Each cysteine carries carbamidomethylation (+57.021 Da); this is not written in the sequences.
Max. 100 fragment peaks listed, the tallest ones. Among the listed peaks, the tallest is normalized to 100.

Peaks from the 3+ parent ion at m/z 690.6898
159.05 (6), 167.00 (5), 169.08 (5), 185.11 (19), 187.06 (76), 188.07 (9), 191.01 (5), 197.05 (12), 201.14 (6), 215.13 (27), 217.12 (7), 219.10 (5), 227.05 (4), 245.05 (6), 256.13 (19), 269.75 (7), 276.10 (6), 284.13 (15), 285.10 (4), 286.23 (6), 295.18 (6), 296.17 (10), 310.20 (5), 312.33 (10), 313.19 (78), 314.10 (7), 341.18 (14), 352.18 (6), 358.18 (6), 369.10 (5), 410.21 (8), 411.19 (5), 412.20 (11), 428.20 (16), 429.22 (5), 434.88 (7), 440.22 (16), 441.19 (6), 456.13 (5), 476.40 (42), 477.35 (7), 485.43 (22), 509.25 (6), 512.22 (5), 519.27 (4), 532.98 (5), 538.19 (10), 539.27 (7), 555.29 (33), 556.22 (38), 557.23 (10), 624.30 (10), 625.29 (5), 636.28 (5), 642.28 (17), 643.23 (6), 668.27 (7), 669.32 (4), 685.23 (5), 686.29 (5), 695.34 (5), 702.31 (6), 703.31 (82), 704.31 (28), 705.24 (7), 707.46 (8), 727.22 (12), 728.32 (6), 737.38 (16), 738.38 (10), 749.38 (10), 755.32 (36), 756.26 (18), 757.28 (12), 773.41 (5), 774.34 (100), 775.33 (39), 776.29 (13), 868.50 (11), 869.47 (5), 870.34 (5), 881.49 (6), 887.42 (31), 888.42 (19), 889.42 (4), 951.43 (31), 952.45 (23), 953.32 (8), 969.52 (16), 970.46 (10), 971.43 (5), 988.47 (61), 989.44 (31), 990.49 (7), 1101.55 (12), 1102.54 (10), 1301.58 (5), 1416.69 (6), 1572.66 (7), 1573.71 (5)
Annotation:
imm(W) 159.05
y1 185.11
a2 187.06
b2-H2O 197.05
b2 215.13
a3 284.13
y2-H2O 295.18
y2-NH3 296.17
y2 313.19
y5++ 352.18
y3-H2O 410.21
y3 428.20
y3 isotope 429.22
b9-H2O++ 476.40
b9++ 485.43
y4-H2O 538.19
b5 555.29
y4 556.22
y4 isotope 557.23
b6-H2O 636.28
y5-NH3 686.29
y5 703.31
y5 isotope 704.31
y6 774.34
y6 isotope 775.33
y7 887.42
y7 isotope 888.42
b9-H2O 951.43
b9-H2O isotope 952.45
y8 988.47
y8 isotope 989.44
y9 1101.55
y9 isotope 1102.54
y11 1301.58
y12 1416.69
Best hit: DVPWGVDSLITLAFQDQR[+10.0083] 0.99
Mods: a heavy SILAC label on R18
Chemical formula: C87[13C]6H142N20[15N]4O29
Theoretical neutral mass: 2069.0457 Da
Precursor mass error: +0.9 ppm
Matched intensity: 64%
Backbone bonds with an ion: 13 of 17
Protein match: Fascin (FSCN1, Q16658)
Observed mass: 2069.048 Da

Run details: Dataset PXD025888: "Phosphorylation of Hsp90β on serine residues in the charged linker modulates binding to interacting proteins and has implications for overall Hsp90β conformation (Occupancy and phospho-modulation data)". Taxonomy: Homo sapiens. The spectra were recorded on Orbitrap Fusion. Fragment tolerance: 0.5 m/z.